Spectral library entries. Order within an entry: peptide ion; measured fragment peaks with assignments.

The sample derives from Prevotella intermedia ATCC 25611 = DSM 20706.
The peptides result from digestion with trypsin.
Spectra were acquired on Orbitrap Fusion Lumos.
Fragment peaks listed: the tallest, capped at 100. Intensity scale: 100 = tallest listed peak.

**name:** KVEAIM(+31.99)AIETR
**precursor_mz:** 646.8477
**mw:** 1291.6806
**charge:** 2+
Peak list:
> [101.107, 7] a1
> [110.096, 5]
> [115.086, 3]
> [129.102, 100]
> [130.100, 1]
> [141.102, 2]
> [155.117, 4]
> [158.092, 2] y1-NH3
> [169.097, 1]
> [175.119, 10] y1
> [178.245, 2]
> [183.113, 1]
> [183.141, 1]
> [183.149, 15]
> [195.113, 2]
> [197.165, 2]
> [199.107, 1]
> [200.176, 5] a2
> [201.087, 2] internal EA
> [201.124, 2] internal VE-CO
> [210.160, 6] b2-H2O
> [211.144, 5] b2-NH3
> [213.123, 5]
> [226.118, 2]
> [227.102, 4]
> [228.171, 11] b2
> [229.118, 3] internal VE
> [235.074, 1] internal M(+31.99)A
> [259.140, 1] y2-NH3
> [276.167, 29] y2
> [277.122, 1] internal IM(+31.99)
> [292.165, 1]
> [296.160, 1] internal EAI-H2O
> [300.156, 3] internal VEA
> [311.208, 2]
> [314.170, 2] internal EAI
> [322.176, 2]
> [326.171, 3]
> [329.218, 2] a3
> [339.203, 7] b3-H2O
> [340.186, 3] b3-NH3
> [348.159, 3] internal AIM(+31.99)
> [355.160, 1]
> [357.213, 8] b3
> [370.171, 1]
> [382.246, 1]
> [385.245, 1]
> [400.255, 3] a4
> [405.209, 7] y3
> [411.224, 2] b4-NH3
> [419.195, 3] internal AIM(+31.99)A
> [428.250, 4] b4
> [435.155, 1]
> [439.256, 1]
> [459.191, 3]
> [477.202, 2] internal EAIM(+31.99)
> [513.339, 4] a5
> [518.294, 5] y4
> [530.228, 2]
> [532.279, 1]
> [541.335, 3] b5
> [548.239, 3]
> [565.345, 1]
> [572.299, 1] y5-NH3
> [581.254, 2]
> [582.259, 2]
> [589.331, 10] y5
> [589.809, 1]
> [608.268, 2]
> [615.316, 1]
> [629.831, 1]
> [631.355, 2]
> [638.338, 6] precursor-NH3++
> [638.836, 7] precursor-NH3++ isotope
> [648.844, 1]
> [652.331, 2]
> [661.320, 1]
> [680.324, 2]
> [705.369, 1]
> [707.344, 1]
> [752.360, 30] y6
> [766.420, 1]
> [775.402, 3] b7
> [793.415, 1]
> [794.414, 1]
> [824.468, 1]
> [865.444, 25] y7
> [888.484, 3] b8
> [919.465, 1]
> [936.481, 41] y8
> [952.476, 1]
> [1017.528, 4] b9
> [1018.531, 4] b9 isotope
> [1024.498, 1]
> [1041.525, 3]
> [1047.514, 6] y9-H2O
> [1065.523, 88] y9
> [1164.592, 37] y10
> [1165.594, 39] y10 isotope
> [1174.577, 3]
//
Estimated confidence: fairly confident

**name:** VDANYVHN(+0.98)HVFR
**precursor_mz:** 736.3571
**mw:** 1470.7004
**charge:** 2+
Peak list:
> [94.243, 3]
> [96.911, 3]
> [97.052, 3]
> [97.866, 3]
> [104.670, 4]
> [110.071, 4] Imm-H
> [111.756, 3]
> [134.768, 4]
> [136.508, 4]
> [166.202, 5]
> [175.119, 24] y1
> [178.234, 6]
> [178.250, 11]
> [178.260, 5]
> [182.440, 5]
> [186.087, 7] internal AN
> [209.139, 5] internal VH-CO
> [215.103, 24] b2
> [237.135, 8] internal VH
> [244.093, 8]
> [264.124, 7]
> [286.139, 7] b3
> [301.114, 12] internal DAN
> [317.906, 6]
> [322.187, 12] y2
> [349.151, 7] internal ANY
> [400.183, 13] b4
> [405.704, 11] y6++
> [421.254, 9] y3
> [455.740, 6]
> [464.179, 16] internal DANY
> [518.224, 11]
> [535.251, 18] a5
> [558.315, 100] y4
> [563.247, 23] b5
> [627.339, 9]
> [628.327, 6]
> [629.311, 27] y10++
> [671.346, 15]
> [673.342, 56] y5
> [687.334, 10]
> [727.352, 9] precursor-H2O++
> [727.856, 10] precursor-H2O++ isotope
> [792.389, 17]
> [793.379, 7] y6-NH3
> [799.372, 10] b7
> [809.414, 8]
> [810.402, 83] y6
> [817.385, 8]
> [855.468, 7]
> [909.470, 36] y7
> [914.399, 11] b8
> [1072.533, 14] y8
> [1096.584, 6]
> [1257.597, 9]
> [1434.894, 7]
//
Estimated confidence: confident

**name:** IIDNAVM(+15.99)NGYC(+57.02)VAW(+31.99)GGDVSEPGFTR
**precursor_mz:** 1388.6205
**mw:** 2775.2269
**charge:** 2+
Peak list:
> [175.119, 5] y1
> [178.245, 12]
> [199.180, 5] a2
> [227.175, 2] b2
> [230.077, 4] internal DN
> [253.192, 2]
> [262.086, 2] internal M(+15.99)N
> [276.166, 4] y2
> [285.156, 4] internal NAV
> [299.170, 2]
> [301.114, 10] internal DNA
> [302.135, 2] internal DVS
> [318.149, 2] internal AVM(+15.99)
> [319.107, 2] internal M(+15.99)NG
> [342.203, 2] b3
> [343.161, 3] internal IDN
> [345.226, 2]
> [383.156, 3]
> [386.204, 2]
> [391.234, 4]
> [397.174, 2]
> [400.183, 7] internal DNAV
> [414.198, 12] internal IDNA
> [423.234, 2] y3
> [432.192, 2] internal NAVM(+15.99)
> [437.148, 2]
> [439.217, 2] b4-NH3
> [442.195, 2]
> [454.176, 3]
> [456.246, 3] b4
> [468.245, 2]
> [480.257, 3] y4
> [482.261, 4]
> [486.266, 3]
> [496.241, 3]
> [497.237, 2]
> [499.290, 2] a5
> [510.256, 3] b5-NH3
> [513.265, 4]
> [517.278, 2]
> [527.283, 10] b5
> [547.217, 2]
> [549.212, 2] internal C(+57.02)VAW(+31.99)
> [553.247, 2]
> [559.294, 2] y5-H2O
> [560.284, 12] y5-NH3
> [577.310, 100] y5
> [581.327, 4]
> [609.324, 4] b6-NH3
> [626.351, 6] b6
> [634.325, 2]
> [643.276, 3]
> [660.304, 2]
> [688.342, 2] y6-H2O
> [706.351, 10] y6
> [724.242, 2]
> [748.312, 2]
> [756.360, 2] b7-NH3
> [773.386, 2] b7
> [776.369, 2]
> [793.384, 23] y7
> [812.305, 3]
> [863.429, 2]
> [864.320, 2]
> [881.349, 2]
> [886.476, 7]
> [892.452, 27] y8
> [927.429, 2] b9-NH3
> [944.454, 3] b9
> [1001.495, 3]
> [1007.478, 6] y9
> [1046.579, 2]
> [1064.501, 7] y10
> [1090.488, 2] b10-NH3
> [1103.521, 3] y11-H2O
> [1121.522, 73] y11
> [1159.503, 3]
> [1176.527, 12]
> [1217.573, 7]
> [1238.618, 3]
> [1305.594, 2]
> [1316.636, 4]
> [1321.579, 9] y12-H2O
> [1338.577, 3]
> [1339.590, 20] y12
> [1380.682, 4]
> [1392.620, 5] y13-H2O
> [1409.601, 2]
> [1410.627, 29] y13
> [1444.737, 5]
> [1509.695, 10] y14
> [1559.763, 3]
> [1652.714, 3] y15-NH3
> [1669.728, 12] y15
> [1805.907, 5]
> [1832.785, 3] y16
> [1889.809, 7] y17
> [1897.179, 2]
> [1961.973, 2]
> [1987.826, 2]
//
Estimated confidence: fairly confident

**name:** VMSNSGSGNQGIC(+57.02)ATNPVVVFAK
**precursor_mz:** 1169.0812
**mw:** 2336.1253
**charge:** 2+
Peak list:
> [108.677, 13]
> [125.523, 14]
> [129.102, 31] y1-H2O
> [129.402, 11]
> [132.867, 15]
> [141.925, 13]
> [144.658, 14]
> [147.113, 33] y1
> [165.056, 18]
> [168.181, 17]
> [184.509, 14]
> [185.663, 15]
> [185.718, 15]
> [185.756, 16]
> [203.121, 20] a2
> [218.150, 28] y2
> [231.118, 23] b2
> [254.949, 18]
> [296.197, 37] internal PVV
> [365.219, 93] y3
> [395.266, 26] internal PVVV
> [427.158, 22]
> [464.287, 92] y4
> [503.532, 23]
> [563.356, 38] y5
> [759.478, 100] y7
> [870.979, 20]
> [873.517, 28] y8
> [974.573, 33] y9
> [1205.636, 71] y11
> [1375.744, 64] y13
//
Estimated confidence: fairly confident